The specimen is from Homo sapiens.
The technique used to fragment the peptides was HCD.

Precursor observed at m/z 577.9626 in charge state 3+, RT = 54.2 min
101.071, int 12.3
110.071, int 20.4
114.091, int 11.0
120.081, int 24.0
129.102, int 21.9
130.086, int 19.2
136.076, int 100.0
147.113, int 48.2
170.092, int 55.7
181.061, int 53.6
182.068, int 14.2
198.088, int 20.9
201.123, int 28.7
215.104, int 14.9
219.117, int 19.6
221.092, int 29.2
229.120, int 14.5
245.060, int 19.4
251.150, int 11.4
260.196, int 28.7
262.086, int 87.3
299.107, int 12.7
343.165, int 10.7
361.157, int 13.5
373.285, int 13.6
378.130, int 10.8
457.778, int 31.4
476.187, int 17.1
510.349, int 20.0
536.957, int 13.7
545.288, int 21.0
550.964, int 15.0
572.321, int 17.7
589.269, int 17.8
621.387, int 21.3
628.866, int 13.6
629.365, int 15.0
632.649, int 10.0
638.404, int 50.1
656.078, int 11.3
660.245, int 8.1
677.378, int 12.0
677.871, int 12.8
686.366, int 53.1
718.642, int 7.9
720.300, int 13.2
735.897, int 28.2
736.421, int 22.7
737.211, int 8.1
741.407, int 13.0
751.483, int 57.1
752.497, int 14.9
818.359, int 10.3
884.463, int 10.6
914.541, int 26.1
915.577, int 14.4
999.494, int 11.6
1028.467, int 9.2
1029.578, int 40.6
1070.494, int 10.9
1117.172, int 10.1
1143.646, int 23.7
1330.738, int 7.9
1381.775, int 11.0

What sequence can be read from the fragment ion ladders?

The neutral mass calculated from the precursor m/z 577.9626 and charge 3+ is 1730.866 Da.

y series, C-terminal end first, starting from the mass of water plus a proton (19.018):
y1 147.113: +128.095 = K
y2 260.196: +113.083 = L/I
y3 373.285: +113.089 = L/I
y4 510.349: +137.064 = H
y5 638.404: +128.055 = Q
y6 751.483: +113.079 = L/I
y7 914.541: +163.058 = Y
y8 1029.578: +115.037 = D
Gap between the last y ion and the whole peptide (MH+): 702.30 = an open gap

With a proton (1.007) as the starting point, the b ladder from the N-terminus reads:
b2 262.086: +261.079 = a gap consistent with C(+57.02) + T, or M(+15.99) + N
b3 361.157: +99.071 = V
b4 476.187: +115.030 = D
b5 589.269: +113.082 = L/I

The complement of y 1029.578 lies 114.03 from b 589.269: N

Combined: (261.079 Da)VDLNDYLQHLLK. These steps give only the mass of each gap. L stands for leucine or isoleucine, which have the same mass.

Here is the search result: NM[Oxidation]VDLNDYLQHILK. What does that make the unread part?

NM[Oxidation] weighs 261.078, for the gap of 261.079.
The peptide's calculated mass is 1730.866 Da.

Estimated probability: 0.99
Fragment matches: Imm-Q at 101.071; Imm-H at 110.071; y1-H2O at 129.102; y1-NH3 at 130.086; Imm-Y at 136.076; y1 at 147.113; b2-CH4SO at 198.088; internal DL-CO at 201.123; internal VD at 215.104; internal DL at 229.120; b2-NH3 at 245.060; internal HI at 251.150; y2 at 260.196; b2 at 262.086; internal DLN at 343.165; b3 at 361.157; y3 at 373.285; y7++ at 457.778; b4 at 476.187; y4 at 510.349; y9++ at 572.321; b5 at 589.269; y5-NH3 at 621.387; y10++ at 628.866; y10++ isotope at 629.365; y5 at 638.404; y11-H2O++ at 677.378; y11++ at 686.366; y12++ at 735.897; y6 at 751.483; y7 at 914.541; y8 at 1029.578